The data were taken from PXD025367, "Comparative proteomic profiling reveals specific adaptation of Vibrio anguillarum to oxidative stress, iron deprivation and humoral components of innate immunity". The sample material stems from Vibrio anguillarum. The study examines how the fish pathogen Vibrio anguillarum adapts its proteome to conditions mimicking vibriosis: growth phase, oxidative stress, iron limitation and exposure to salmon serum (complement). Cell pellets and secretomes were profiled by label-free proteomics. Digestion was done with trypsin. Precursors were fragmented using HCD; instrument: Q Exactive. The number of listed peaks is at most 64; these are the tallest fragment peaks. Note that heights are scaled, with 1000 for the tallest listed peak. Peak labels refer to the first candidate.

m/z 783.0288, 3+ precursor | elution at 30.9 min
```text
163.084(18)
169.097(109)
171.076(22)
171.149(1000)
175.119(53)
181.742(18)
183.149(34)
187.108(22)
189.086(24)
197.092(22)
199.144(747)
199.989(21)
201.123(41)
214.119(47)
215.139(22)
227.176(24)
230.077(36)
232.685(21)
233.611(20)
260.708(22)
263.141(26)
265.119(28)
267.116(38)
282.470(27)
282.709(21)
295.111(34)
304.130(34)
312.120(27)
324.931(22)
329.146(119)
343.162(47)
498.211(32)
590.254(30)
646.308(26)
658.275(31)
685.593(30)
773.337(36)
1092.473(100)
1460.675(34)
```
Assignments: y1 +R (175.119), y3 +YC[Carbamidomethyl] (498.211), y8 (1092.473), b2 +VV (199.144), a2 (171.149), int(SL) (201.123), int(VN) (214.119), int(ND) (230.077), int(TY) (265.119), int(YM-CO) (267.116), int(YM) (295.111), int(VND) (329.146), int(NDL) (343.162)
Leading candidate: VVVNDLGTYMYPC[Carbamidomethyl]HSLYC[Carbamidomethyl]R [0.60]
Neutral mass: 2346.065 Da